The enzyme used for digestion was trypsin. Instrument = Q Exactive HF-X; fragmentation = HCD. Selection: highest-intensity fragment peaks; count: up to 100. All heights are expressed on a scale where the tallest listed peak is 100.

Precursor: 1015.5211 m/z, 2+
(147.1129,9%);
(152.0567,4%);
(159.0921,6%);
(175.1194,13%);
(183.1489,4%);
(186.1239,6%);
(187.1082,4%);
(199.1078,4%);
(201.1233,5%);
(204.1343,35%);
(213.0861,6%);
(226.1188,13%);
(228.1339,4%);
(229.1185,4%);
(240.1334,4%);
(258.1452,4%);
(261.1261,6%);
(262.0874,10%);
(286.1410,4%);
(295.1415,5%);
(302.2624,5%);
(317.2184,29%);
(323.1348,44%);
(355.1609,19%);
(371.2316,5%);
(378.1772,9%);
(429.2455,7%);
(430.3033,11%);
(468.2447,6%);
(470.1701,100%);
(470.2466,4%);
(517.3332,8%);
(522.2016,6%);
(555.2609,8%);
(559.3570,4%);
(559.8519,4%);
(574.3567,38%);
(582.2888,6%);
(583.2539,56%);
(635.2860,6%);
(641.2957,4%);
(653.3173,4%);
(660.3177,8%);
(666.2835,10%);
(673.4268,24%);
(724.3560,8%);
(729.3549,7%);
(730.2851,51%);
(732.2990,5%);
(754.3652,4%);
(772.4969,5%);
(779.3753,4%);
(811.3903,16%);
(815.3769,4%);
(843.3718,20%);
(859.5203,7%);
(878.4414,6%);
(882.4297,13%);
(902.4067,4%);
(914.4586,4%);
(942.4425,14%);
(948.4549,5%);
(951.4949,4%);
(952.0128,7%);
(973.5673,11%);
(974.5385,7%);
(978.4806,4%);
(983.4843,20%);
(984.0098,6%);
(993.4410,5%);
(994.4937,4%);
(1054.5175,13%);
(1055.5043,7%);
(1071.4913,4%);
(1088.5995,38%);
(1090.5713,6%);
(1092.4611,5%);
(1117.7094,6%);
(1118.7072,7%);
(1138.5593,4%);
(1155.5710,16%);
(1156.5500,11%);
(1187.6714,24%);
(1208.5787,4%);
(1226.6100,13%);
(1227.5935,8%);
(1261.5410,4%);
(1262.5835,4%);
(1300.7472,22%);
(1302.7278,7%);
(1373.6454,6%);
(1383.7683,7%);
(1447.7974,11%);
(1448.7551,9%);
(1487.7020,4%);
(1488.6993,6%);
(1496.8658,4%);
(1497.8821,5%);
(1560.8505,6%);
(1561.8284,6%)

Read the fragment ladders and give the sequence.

The precursor ion (m/z 1015.5211, charge 2+) has a neutral mass of 2029.028 Da.

In the y series, reading runs from the C-terminus and begins at water plus a proton (19.018):
y1 147.1129: +128.0951 = K
y2 204.1343: +57.0214 = G
y3 317.2184: +113.0841 = L/I
y4 430.3033: +113.0849 = L/I
y5 517.3332: +87.0299 = S
y6 574.3567: +57.0235 = G
y7 673.4268: +99.0701 = V
y8 772.4969: +99.0701 = V
y9 859.5203: +87.0234 = S
y10 973.5673: +114.0470 = N
y11 1088.5995: +115.0322 = D
y12 1187.6714: +99.0719 = V
y13 1300.7472: +113.0758 = L/I
y14 1447.7974: +147.0502 = M(+15.99)
Remainder from the last y ion to MH+: 582.24 = unidentified residues

b series, read from the N-terminus, starting from a proton (1.007):
b(n) 323.1348: +322.1275 = unidentified residues
b(n) 470.1701: +147.0353 = M(+15.99)
b(n) 583.2539: +113.0838 = L/I
b(n) 730.2851: +147.0312 = M(+15.99)
b(n) 843.3718: +113.0867 = L/I
b(n) 942.4425: +99.0707 = V

Partial sequence: <322.1275>M(+15.99)LM(+15.99)LVDNSVVGSLLGK. L is written for L/I.

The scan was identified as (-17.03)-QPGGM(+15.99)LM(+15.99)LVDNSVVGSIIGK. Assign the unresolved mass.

- (-17.03)-QPGG: calculated 322.128, observed 322.1275
Peptide mass: 2029.022 Da (calculated).

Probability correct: 99%
Peak identities: 147.1129: y1 | 186.1239: y2-H2O | 187.1082: y2-NH3 | 201.1233: int(SI) | 204.1343: y2 | 240.1334: int(GSI-H2O) | 258.1452: int(GSI) | 261.1261: int(M(+15.99)L) | 262.0874: int(GGM(+15.99)) | 295.1415: a4 | 317.2184: y3 | 323.1348: b4 | 371.2316: int(GSII) | 430.3033: y4 | 470.1701: b5 | 517.3332: y5 | 555.2609: a6 | 574.3567: y6 | 583.2539: b6 | 673.4268: y7 | 730.2851: b7 | 772.4969: y8 | 779.3753: b8-CH4SO | 815.3769: a8 | 843.3718: b8 | 859.5203: y9 | 878.4414: b9-CH4SO | 942.4425: b9 | 951.4949: y19-NH3++ | 973.5673: y10 | 1088.5995: y11 | 1187.6714: y12 | 1300.7472: y13 | 1447.7974: y14 | 1496.8658: y15-CH4SO | 1497.8821: y15-CH4SO isotope | 1560.8505: y15